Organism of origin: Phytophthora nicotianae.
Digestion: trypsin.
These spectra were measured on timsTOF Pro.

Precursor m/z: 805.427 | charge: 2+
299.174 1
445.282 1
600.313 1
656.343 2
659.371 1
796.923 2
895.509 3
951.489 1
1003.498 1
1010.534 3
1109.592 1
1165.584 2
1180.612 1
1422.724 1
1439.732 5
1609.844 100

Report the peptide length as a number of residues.
15 residues long.

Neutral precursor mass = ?
M = (m/z − 1.00728) × 2 = 1608.839 Da.

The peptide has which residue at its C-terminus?
That is lysine (K).

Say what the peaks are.
y4 445.28 | y6 659.37 | y8 895.51 | y9 1010.53 | y10 1109.59 | y11 1180.61 | y12++ 656.34 | y13 1439.73 | b3 299.17 | b6 600.31 | b9 951.49 | b11 1165.58 | y13-NH3 1422.72 | p-NH3++ 796.92 | p 1609.84

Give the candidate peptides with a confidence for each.
GIQMAVDHVVDGLQK
Probability correct: 0.99

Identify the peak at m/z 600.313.
The peak at m/z 600.313 is b6: the first 6 residues (GIQMAV), charge 1+.

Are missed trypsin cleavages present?
The peptide contains none.